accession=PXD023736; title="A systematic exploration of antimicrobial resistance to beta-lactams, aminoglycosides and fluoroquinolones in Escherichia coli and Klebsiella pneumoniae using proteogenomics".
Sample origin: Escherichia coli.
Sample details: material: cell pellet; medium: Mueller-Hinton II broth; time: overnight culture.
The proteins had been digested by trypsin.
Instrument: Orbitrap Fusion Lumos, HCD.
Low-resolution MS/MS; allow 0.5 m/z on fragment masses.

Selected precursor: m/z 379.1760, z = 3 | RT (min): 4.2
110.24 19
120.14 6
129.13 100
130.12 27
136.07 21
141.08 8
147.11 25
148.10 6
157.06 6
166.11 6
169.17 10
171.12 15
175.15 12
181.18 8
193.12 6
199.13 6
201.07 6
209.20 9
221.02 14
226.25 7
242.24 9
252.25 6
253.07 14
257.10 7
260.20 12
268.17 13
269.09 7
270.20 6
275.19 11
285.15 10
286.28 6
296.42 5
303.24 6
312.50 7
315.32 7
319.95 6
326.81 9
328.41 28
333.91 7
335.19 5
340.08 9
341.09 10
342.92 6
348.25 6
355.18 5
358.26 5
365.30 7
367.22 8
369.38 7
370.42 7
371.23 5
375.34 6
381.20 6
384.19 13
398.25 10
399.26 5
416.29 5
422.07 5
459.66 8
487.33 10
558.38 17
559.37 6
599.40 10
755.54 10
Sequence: M[+15.9949]HHAMHDLK
How sure: 0.65
Alternatives: MHHAM[+15.9949]HDLK, probability 0.30
The fragments leave the site open.
Protein: Fumarate reductase subunit D (frdD, P0A8Q4); Position in protein: 83-91; Organism: Escherichia coli
Labelled peaks for the first candidate:
y1: 147.11
y2: 260.20
y3: 375.34
b2: 285.15
b3: 422.07
b6 2+: 381.20
y1-H2O: 129.13
y2-H2O: 242.24
a1: 120.14
H immonium: 110.24